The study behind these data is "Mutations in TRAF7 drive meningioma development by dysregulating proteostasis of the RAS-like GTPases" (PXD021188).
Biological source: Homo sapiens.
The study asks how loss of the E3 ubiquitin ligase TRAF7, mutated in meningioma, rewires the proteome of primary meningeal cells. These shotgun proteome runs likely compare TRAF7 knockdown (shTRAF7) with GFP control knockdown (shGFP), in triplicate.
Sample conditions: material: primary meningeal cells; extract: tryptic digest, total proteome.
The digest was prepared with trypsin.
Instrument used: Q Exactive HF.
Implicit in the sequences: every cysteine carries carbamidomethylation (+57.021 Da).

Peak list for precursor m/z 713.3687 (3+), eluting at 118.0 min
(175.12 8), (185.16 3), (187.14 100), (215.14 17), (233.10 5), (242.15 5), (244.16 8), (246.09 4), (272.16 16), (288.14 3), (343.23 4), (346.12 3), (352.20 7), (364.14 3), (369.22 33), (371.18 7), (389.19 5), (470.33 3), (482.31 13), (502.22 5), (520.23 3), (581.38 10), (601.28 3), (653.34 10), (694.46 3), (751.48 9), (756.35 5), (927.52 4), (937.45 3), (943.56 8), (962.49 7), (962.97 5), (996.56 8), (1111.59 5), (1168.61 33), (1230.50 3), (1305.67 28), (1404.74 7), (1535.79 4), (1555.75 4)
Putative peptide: TIGVMTMVHGDNMGLVLPPR
Est. probability: 0.99
Intensity explained: 84%
Backbone bonds with an ion: 14 of 19
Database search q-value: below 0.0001
Source protein: Bifunctional glutamate/proline--tRNA ligase (EPRS1, P07814)
Measured neutral mass: 2137.084 Da
Stretches of unproven order: T1-I2, V4-T6, N12-M13
Peak annotations:
  175.12 y1
  369.22 y3
  482.31 y4
  581.38 y5
  694.46 y6
  751.48 y7
  996.56 y9
  1111.59 y10
  1168.61 y11
  1305.67 y12
  653.34 y12^2
  1404.74 y13
  1535.79 y14
  962.49 y18^2
  215.14 b2
  272.16 b3
  352.20 y3-NH3
  187.14 a2
  244.16 a3
  233.10 MT internal
  246.09 NM internal
  288.14 GVM internal
  346.12 MTM-H2O internal
  364.14 MTM internal
  389.19 GVMT internal